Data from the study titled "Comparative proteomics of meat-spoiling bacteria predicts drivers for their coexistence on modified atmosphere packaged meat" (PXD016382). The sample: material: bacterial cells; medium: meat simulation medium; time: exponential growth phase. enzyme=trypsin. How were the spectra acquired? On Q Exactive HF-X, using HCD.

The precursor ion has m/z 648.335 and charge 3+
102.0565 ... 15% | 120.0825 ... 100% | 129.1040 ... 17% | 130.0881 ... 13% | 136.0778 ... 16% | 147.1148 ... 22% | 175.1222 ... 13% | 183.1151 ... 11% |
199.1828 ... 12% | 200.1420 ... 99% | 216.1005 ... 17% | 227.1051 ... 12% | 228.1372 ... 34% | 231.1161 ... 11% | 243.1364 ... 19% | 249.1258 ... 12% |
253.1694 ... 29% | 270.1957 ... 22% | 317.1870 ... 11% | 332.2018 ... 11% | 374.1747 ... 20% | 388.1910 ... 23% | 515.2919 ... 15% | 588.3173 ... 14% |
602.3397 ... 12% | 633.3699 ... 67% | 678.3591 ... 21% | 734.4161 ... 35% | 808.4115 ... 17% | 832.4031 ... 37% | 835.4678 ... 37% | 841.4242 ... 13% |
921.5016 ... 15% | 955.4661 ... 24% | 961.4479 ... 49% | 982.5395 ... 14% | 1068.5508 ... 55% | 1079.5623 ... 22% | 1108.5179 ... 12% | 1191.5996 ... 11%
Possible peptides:
1) LRW[Oxidation]STGDEFTTPEFIK (outside chance)
Labelled peaks: 102.0565 imm E | 120.0825 imm F | 129.1040 y1-H2O | 130.0881 y1-NH3 | 147.1148 y1 | 227.1051 int(PE) | 231.1161 int(FT-H2O) | 249.1258 int(FT) | 253.1694 b2-NH3 | 270.1957 b2 | 317.1870 y5^2+ | 374.1747 int(PEF) | 633.3699 y5 | 734.4161 y6 | 832.4031 b7 | 835.4678 y7 | 961.4479 b8 | 982.5395 y8 | 1108.5179 b9